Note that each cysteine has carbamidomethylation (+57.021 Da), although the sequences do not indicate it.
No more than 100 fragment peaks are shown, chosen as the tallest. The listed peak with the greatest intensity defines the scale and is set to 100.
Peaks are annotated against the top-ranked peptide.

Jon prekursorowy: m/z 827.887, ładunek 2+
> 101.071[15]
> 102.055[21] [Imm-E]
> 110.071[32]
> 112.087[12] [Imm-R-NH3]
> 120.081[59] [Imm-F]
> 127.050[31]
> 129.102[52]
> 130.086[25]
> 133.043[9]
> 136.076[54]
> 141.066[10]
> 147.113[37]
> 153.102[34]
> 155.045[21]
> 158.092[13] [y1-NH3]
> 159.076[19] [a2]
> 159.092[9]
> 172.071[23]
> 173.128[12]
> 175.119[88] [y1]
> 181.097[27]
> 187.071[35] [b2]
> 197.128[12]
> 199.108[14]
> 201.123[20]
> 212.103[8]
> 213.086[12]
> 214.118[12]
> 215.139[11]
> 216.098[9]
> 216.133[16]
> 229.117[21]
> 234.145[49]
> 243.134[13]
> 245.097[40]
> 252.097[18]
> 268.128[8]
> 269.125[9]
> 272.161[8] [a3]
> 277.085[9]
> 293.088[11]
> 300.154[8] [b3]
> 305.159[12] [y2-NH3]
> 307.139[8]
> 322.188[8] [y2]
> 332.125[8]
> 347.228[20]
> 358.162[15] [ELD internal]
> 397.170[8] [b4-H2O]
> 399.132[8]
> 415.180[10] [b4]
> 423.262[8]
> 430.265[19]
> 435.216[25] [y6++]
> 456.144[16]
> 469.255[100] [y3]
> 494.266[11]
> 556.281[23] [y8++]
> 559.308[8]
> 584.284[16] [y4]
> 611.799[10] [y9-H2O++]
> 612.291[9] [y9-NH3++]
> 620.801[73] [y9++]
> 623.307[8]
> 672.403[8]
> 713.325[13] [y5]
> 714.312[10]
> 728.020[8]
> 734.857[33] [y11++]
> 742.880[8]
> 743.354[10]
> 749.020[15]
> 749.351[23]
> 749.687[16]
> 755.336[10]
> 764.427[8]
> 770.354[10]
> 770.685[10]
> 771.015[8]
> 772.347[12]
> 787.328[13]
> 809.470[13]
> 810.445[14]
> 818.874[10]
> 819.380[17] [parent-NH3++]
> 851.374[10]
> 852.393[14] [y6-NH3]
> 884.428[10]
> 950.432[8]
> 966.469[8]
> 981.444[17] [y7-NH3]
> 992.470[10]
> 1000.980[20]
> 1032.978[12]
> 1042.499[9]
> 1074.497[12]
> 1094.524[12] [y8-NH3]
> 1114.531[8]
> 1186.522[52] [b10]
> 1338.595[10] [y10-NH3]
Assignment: GELDELEREDFFR (prob. 0.99)
Mods: none
Elemental formula: C72H107N19O26
Calculated mass: 1653.7635 Da
Explained intensity: 40%
Bonds covered: 10 of 12
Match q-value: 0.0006
Measured neutral mass: 1653.759 Da

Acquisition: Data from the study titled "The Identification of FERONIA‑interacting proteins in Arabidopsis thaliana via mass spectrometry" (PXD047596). Sampled organism(s): Arabidopsis thaliana. The study aims to identify proteins that interact with the receptor-like kinase FERONIA in Arabidopsis thaliana. Proteins were immunoprecipitated from FER-GFP transgenic plants and compared with a GFP control pull-down by mass spectrometry. For digestion, trypsin was used. Fragmentation was carried out by HCD, with Q Exactive HF-X as the instrument.